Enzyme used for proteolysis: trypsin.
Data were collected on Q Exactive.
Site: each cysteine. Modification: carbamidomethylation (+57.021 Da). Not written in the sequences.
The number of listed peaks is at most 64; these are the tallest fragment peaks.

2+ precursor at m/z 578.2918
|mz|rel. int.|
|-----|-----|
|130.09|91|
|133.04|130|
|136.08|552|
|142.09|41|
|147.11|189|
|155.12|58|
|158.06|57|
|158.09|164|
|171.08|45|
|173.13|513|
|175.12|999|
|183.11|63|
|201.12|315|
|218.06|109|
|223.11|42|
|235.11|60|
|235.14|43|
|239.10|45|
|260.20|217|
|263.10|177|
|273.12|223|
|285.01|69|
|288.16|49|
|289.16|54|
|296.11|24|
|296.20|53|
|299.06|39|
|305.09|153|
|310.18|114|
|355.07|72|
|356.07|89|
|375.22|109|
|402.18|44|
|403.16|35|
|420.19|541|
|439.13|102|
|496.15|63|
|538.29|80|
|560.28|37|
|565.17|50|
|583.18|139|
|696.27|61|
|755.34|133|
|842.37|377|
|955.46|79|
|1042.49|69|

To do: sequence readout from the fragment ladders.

At charge 2+, a precursor m/z of 578.2918 gives a neutral mass of 1154.569 Da.

Starting from water plus a proton (19.018), the y series reads from the C-terminus:
y1 147.11: +128.09 = K
y2 260.20: +113.09 = L/I
y3 375.22: +115.02 = D
y4 538.29: +163.07 = Y
y6 755.34: +217.05 = a gap that fits C(+57.02) + G (order open)
y7 842.37: +87.03 = S
y8 955.46: +113.09 = L/I
y9 1042.49: +87.03 = S
Step from the final y ion to the whole peptide (MH+): 113.09 = L/I

What the steps support is LSLS{217.05}YDLK; they leave the rest open. I and L are not distinguished.

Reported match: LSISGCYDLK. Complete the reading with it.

217.05 = GC(+57.02) (calculated 217.052)
The whole peptide comes to 1154.564 Da, against 1154.569 measured.

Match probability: 0.99
Peaks accounted for:
mz,ion
147.11,y1
260.20,y2
375.22,y3
538.29,y4
755.34,y6
842.37,y7
955.46,y8
1042.49,y9
201.12,b2
130.09,y1-NH3
183.11,b2-H2O
296.20,b3-H2O
173.13,a2
218.06,internal-GC
288.16,internal-SIS
305.09,internal-SGC
439.13,internal-CYD
496.15,internal-GCYD
133.04,immonium C(cam)
136.08,immonium Y